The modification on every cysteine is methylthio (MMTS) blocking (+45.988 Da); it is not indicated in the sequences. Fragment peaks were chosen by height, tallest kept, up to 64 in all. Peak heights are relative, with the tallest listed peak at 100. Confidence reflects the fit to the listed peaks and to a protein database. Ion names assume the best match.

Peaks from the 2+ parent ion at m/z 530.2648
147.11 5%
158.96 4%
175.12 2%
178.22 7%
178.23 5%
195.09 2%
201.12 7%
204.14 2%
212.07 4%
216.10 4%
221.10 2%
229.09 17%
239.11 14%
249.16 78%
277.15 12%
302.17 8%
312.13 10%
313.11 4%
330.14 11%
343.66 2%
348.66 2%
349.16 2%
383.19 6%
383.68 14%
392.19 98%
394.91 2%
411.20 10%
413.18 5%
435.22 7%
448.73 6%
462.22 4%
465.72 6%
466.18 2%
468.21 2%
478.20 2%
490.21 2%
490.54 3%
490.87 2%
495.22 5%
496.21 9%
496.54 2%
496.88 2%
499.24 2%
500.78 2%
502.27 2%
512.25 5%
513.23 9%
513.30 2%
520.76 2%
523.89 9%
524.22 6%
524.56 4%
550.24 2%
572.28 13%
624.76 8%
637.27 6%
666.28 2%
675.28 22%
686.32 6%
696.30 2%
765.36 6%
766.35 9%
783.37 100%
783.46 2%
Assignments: 147.11 is y1, 435.22 is y4, 572.28 is y5, 686.32 is y6, 343.66 is y6^2, 783.37 is y7, 392.19 is y7^2, 448.73 is y8^2, 277.15 is b2, 765.36 is y7-18, 766.35 is y7-17, 383.19 is y7-18^2, 383.68 is y7-17^2, 249.16 is a2, 349.16 is int. PNH, 550.24 is int. PNHSN, 637.27 is int. PNHSNS
What it could be:
1. YIPNHSNSK (high)
Modified residues: none; Formula: C46H70N14O15; Calculated monoisotopic mass: 1058.5145 Da; Error: +0.5 ppm; Explained intensity: 60%; Bond coverage: 6 of 8; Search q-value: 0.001; Source protein: Microtubule-associated protein 1B (Map1b, P14873); Position in protein: 2358-2366

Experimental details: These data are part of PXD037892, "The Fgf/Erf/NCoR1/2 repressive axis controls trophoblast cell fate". Organism of origin: Mus musculus. The sample: strain: TSGFP trophoblast stem cell line; material: trophoblast stem cells; genotype: Tbl1x-3xFlag overexpression; treatment: PD0325901; dose: 3 µM; extract: anti-FLAG co-immunoprecipitation of nuclear extract, on-bead digest; method: Orbitrap Fusion Lumos. Peptides were generated by digestion with trypsin. Fragmentation was done with HCD.